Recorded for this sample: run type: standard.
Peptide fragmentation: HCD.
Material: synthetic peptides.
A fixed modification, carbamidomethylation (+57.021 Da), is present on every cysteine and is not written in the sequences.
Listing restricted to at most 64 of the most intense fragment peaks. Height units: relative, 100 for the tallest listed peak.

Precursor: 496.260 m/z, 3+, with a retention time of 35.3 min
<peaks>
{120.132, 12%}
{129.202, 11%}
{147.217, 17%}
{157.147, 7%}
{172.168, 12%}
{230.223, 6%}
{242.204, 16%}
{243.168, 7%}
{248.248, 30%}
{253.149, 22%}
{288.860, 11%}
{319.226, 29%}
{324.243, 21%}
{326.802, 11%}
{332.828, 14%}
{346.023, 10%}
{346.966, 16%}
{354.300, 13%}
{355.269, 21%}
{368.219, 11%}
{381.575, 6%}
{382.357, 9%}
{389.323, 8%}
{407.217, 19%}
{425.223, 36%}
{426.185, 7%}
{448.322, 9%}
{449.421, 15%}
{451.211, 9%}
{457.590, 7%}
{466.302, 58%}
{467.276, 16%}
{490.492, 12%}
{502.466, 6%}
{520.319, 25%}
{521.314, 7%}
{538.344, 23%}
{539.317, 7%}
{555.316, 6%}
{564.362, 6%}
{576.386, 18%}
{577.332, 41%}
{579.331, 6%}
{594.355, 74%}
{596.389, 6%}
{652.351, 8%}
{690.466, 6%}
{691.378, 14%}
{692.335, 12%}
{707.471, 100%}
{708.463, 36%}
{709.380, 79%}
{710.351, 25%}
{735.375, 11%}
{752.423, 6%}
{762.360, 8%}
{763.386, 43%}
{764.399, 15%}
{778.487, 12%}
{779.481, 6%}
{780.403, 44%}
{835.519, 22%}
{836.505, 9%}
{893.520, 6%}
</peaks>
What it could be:
1) DHATLNGALQFATK	60%
2) something unlisted	40%
Neutral mass: 1485.758 Da
Peak labels: 762.360 (b8-H2O)